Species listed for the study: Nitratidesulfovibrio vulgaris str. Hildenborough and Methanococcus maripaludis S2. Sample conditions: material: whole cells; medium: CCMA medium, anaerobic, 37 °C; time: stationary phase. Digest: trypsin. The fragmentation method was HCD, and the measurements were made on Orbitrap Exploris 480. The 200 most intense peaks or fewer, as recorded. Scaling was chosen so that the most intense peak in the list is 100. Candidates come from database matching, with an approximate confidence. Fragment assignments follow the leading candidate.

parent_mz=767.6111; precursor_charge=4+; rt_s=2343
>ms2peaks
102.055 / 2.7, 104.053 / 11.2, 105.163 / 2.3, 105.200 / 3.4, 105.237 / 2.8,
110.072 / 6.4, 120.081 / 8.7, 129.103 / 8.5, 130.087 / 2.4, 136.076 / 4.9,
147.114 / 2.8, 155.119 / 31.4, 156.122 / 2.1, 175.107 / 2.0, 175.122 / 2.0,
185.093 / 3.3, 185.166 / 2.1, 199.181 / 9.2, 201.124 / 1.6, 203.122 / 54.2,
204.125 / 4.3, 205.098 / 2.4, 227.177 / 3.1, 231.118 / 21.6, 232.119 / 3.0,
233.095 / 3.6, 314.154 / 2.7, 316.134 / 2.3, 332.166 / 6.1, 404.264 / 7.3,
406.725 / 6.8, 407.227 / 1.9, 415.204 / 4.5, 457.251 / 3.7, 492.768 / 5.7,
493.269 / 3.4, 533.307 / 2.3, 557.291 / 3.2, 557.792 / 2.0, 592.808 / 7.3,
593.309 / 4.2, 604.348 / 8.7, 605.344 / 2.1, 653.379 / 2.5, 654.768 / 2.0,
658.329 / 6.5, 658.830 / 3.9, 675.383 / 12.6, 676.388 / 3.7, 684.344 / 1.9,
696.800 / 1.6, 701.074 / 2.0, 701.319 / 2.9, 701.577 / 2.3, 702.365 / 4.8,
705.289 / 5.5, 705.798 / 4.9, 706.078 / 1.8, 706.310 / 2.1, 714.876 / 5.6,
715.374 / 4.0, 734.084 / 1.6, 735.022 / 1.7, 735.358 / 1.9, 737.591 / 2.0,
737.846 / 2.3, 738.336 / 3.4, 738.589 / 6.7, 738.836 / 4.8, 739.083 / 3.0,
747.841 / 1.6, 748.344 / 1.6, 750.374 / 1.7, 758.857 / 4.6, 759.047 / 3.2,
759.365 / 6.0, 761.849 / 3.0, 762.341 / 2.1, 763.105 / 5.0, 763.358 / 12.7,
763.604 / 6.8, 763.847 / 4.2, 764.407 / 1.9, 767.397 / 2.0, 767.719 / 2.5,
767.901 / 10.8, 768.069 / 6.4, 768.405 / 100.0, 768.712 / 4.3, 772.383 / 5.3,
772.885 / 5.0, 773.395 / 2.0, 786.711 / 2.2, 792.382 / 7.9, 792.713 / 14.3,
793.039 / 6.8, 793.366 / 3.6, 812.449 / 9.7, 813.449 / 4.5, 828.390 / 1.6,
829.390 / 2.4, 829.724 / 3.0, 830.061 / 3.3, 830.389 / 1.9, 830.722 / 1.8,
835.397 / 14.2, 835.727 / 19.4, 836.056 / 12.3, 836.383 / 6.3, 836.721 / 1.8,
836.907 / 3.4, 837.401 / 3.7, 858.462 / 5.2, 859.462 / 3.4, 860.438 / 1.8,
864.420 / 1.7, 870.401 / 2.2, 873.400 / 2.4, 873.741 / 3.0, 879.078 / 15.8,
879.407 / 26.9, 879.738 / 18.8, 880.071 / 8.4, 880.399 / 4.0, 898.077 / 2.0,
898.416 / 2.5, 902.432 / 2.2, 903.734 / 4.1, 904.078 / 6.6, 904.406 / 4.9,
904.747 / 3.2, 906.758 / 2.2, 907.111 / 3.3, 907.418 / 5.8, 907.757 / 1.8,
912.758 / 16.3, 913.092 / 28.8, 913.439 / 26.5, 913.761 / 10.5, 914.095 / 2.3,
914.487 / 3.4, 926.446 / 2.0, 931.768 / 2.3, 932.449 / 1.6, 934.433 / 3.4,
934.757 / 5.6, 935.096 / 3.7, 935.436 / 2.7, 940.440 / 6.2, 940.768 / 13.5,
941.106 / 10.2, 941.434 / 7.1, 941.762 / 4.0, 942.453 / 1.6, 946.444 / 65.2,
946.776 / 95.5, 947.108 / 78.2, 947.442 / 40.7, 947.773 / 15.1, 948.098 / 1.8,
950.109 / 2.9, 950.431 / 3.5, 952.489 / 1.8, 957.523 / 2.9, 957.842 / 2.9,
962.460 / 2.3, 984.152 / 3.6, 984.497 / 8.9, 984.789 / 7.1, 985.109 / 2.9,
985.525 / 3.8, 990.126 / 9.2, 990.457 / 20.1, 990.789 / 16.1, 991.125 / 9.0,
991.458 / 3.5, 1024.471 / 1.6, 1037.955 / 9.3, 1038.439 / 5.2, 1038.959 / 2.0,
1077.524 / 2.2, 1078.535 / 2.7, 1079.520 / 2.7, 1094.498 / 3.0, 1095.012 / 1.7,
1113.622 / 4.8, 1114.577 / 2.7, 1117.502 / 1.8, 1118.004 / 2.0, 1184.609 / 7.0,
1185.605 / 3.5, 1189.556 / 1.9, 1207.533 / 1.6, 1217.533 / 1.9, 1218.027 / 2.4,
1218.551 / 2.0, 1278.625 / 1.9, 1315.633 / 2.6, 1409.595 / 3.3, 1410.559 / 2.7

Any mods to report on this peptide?
No reportable modification.

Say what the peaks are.
y1	147.114
y3	404.264
y4	533.307
y5	604.348
y6	675.383
y7	812.449
y7^2	406.725
y8^2	457.251
y9^2	492.768
y10^2	557.291
y11	1184.609
y11^2	592.808
y12^2	658.329
y13^2	714.876
y14^2	772.383
y15^2	836.907
y16^2	902.432
y19^3	735.022
y21^3	792.382
y22^3	835.397
y23^3	879.078
y24^3	912.758
y25^3	946.444
y26^3	990.126
b2	231.118
b3	332.166
y1-18	129.103
y1-17	130.087
y15-17^2	828.390
b3-18	314.154
b4-18	415.204
a2	203.122
precursor-18^4	763.105
precursor-17^4	763.358
int MT	233.095
immonium E	102.055
immonium M	104.053
immonium H	110.072
a2 13C	204.125
b2 13C	232.119
y7^2 13C	407.227
y9^2 13C	493.269
y10^2 13C	557.792
y11^2 13C	593.309
y12^2 13C	658.830
y6 13C	676.388
y13^2 13C	715.374
y19^3 13C	735.358
precursor-17^4 13C	763.604
y14^2 13C	772.885
y21^3 13C	792.713
y7 13C	813.449
y22^3 13C	835.727
y22^3 13C2	836.056
y22^3 13C3	836.383
y15^2 13C	837.401
y23^3 13C	879.407
y23^3 13C2	879.738
y23^3 13C3	880.071
y24^3 13C	913.092
y25^3 13C	946.776
y25^3 13C2	947.108
y25^3 13C3	947.442
y26^3 13C	990.457
y26^3 13C2	990.789
y26^3 13C3	991.125
y11 13C	1185.605

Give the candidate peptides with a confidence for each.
{"VMTTMETARENMEDLMAEATHAAETRK": 0.99}

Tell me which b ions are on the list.
b2 and b3.

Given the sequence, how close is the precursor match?
The deviation from the calculated m/z of 767.6042 is +8.9 ppm.